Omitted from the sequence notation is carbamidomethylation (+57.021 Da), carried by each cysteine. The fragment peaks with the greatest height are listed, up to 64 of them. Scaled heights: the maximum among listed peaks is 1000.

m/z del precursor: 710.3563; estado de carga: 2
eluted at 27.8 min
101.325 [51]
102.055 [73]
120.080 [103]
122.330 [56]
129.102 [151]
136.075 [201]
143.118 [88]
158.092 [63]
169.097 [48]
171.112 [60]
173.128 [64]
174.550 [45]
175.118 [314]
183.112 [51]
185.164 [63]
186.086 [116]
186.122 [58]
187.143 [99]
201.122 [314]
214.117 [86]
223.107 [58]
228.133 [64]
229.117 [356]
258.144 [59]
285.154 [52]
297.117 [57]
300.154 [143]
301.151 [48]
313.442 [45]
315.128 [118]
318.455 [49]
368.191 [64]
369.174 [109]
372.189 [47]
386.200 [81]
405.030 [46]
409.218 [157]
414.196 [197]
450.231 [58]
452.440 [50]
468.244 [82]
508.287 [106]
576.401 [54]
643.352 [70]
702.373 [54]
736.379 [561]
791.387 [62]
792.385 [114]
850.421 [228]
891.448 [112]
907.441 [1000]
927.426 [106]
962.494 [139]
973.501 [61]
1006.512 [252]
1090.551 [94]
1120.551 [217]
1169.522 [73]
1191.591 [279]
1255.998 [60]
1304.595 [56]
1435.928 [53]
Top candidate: VEANVGNPMVAYR
Match confidence: confident, 99%
Mods: none
Formula: C61H98N18O19S
Calculated mass: 1418.6976 Da
Precursor mass error: +0.3 ppm
Intensity explained: 67%
Bond coverage: 9 of 12
Observed mass: 1418.698 Da
Stretches of unproven order: V1-E2, P8-M9, A11-Y12
Fragment ions:
m/z 175.12: y1+
m/z 409.22: y3+
m/z 508.29: y4+
m/z 736.38: y6+
m/z 850.42: y7+
m/z 907.44: y8+
m/z 1006.51: y9+
m/z 1120.55: y10+
m/z 1191.59: y11+
m/z 229.12: b2+
m/z 300.15: b3+
m/z 414.20: b4+
m/z 158.09: y1-NH3+
m/z 201.12: a2+
m/z 386.20: a4+
m/z 143.12: int VA-CO
m/z 171.11: int VA
m/z 186.09: int AN
m/z 186.12: int NV-CO
m/z 214.12: int NV
m/z 285.15: int ANV
m/z 297.12: int EAN-H2O
m/z 315.13: int EAN
m/z 368.19: int VGNP
m/z 102.06: imm E
m/z 136.08: imm Y

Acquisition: Recorded for this sample: organism: Homo sapiens; material: ancient dental calculus; protein fraction: insoluble (GuHCl). enzyme=trypsin.